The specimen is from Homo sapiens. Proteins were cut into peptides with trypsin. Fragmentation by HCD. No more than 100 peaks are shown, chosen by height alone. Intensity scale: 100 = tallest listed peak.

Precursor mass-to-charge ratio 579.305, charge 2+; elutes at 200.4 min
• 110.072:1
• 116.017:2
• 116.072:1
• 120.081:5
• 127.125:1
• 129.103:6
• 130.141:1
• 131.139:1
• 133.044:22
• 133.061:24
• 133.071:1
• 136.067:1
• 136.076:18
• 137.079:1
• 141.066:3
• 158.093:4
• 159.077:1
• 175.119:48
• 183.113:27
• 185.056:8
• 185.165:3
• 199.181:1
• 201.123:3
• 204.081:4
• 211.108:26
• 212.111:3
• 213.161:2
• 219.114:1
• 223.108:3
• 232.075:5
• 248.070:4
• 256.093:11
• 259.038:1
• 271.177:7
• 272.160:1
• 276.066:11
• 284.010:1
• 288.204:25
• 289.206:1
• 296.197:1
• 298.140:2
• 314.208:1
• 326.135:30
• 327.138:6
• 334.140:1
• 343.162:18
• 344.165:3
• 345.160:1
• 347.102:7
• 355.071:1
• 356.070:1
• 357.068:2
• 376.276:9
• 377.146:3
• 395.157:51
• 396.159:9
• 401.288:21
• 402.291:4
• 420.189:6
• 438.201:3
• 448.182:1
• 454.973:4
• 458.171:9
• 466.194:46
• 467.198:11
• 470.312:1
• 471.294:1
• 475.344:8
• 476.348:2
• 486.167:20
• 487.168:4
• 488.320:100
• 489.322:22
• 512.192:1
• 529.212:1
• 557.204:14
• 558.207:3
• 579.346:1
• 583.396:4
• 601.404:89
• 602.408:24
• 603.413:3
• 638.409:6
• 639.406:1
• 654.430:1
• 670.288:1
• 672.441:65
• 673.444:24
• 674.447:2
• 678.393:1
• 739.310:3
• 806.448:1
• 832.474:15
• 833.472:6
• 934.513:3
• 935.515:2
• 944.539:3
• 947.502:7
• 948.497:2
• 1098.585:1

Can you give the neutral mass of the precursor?
1156.595 Da, found by subtracting 1.00728 from the m/z and multiplying the difference by 2.

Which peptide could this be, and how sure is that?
{"[-17.0265]-QVDC[+57.0215]ALSLIR": 0.99}

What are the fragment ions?
175.119 [y1] | 288.204 [y2] | 401.288 [y3] | 488.320 [y4] | 601.404 [y5] | 672.441 [y6] | 832.474 [y7] | 947.502 [y8] | 211.108 [b2] | 326.135 [b3] | 486.167 [b4] | 557.204 [b5] | 670.288 [b6] | 158.093 [y1-NH3] | 271.177 [y2-NH3] | 470.312 [y4-H2O] | 471.294 [y4-NH3] | 583.396 [y5-H2O] | 654.430 [y6-H2O] | 739.310 [b7-H2O] | 183.113 [a2] | 298.140 [a3] | 458.171 [a4] | 529.212 [a5] | 201.123 [int. LS] | 204.081 [int. C[+57.0215]A-CO] | 232.075 [int. C[+57.0215]A] | 248.070 [int. DC[+57.0215]-CO] | 272.160 [int. ALS] | 276.066 [int. DC[+57.0215]] | 296.197 [int. LSL-H2O] | 314.208 [int. LSL] | 345.160 [int. C[+57.0215]AL] | 347.102 [int. DC[+57.0215]A] | 133.044 [C(cam) immonium] | 212.111 [b2 iso1] | 289.206 [y2 iso1] | 327.138 [b3 iso1] | 402.291 [y3 iso1] | 487.168 [b4 iso1] | 489.322 [y4 iso1] | 558.207 [b5 iso1] | 602.408 [y5 iso1] | 603.413 [y5 iso2] | 673.444 [y6 iso1] | 674.447 [y6 iso2] | 833.472 [y7 iso1]

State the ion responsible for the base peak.
m/z 488.320 = y4; the last 4 residues (SLIR), charge 1+.

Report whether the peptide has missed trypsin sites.
Count: 0.